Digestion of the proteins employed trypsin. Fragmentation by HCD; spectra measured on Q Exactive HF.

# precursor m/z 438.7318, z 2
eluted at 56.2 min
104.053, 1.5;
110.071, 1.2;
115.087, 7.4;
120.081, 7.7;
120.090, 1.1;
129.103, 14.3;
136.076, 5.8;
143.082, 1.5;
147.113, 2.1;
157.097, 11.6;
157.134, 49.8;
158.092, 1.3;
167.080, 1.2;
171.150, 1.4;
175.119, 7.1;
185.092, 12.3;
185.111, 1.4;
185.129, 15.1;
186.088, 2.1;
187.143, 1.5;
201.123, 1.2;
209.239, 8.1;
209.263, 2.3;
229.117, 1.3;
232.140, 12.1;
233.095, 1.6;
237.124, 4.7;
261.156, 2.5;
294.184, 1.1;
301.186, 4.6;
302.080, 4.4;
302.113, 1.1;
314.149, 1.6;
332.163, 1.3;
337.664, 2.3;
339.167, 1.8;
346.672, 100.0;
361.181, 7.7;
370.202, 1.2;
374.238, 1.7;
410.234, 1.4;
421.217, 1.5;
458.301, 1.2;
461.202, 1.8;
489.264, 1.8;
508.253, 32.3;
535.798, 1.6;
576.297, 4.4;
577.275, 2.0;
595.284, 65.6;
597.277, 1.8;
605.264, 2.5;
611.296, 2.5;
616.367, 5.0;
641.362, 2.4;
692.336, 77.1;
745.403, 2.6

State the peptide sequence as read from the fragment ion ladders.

The precursor appears at m/z 438.7318 with charge 2+; its neutral mass is 875.449 Da.

Reading from the C-terminal end, the y series starts at water plus a proton (19.018):
y1 175.119: +156.101 = R
y2 232.140: +57.021 = G
y3 361.181: +129.041 = E
y4 508.253: +147.072 = F
y5 595.284: +87.031 = S
y6 692.336: +97.052 = P
Intact peptide (MH+) less the final y ion: 184.12 = a gap (could be A + L/I, in either order)

What the steps support is (184.12 Da)PSFEGR; they leave the rest open.

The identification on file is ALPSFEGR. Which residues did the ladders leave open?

184.12: AL, 184.121 by calculation
The whole peptide comes to 875.450 Da, against 875.449 measured.

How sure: confident, 99%
Peak identities: 175.119 is y1; 232.140 is y2; 361.181 is y3; 508.253 is y4; 595.284 is y5; 692.336 is y6; 346.672 is y6²⁺; 185.129 is b2; 158.092 is y1-NH3; 577.275 is y5-H2O; 337.664 is y6-H2O²⁺; 157.134 is a2; 157.097 is int(PS-CO); 167.080 is int(PS-H2O); 185.092 is int(PS); 314.149 is int(PSF-H2O); 332.163 is int(PSF); 461.202 is int(PSFE); 120.081 is imm F
Further peaks fit a co-eluting peptide: ANLKVDVSDLNK, charge 3, m/z 439.25; its peaks: 147.113 is y1; 186.088 is b2; 261.156 is y2; 374.238 is y3; 489.264 is y4; 576.297 is y5; 641.362 is b6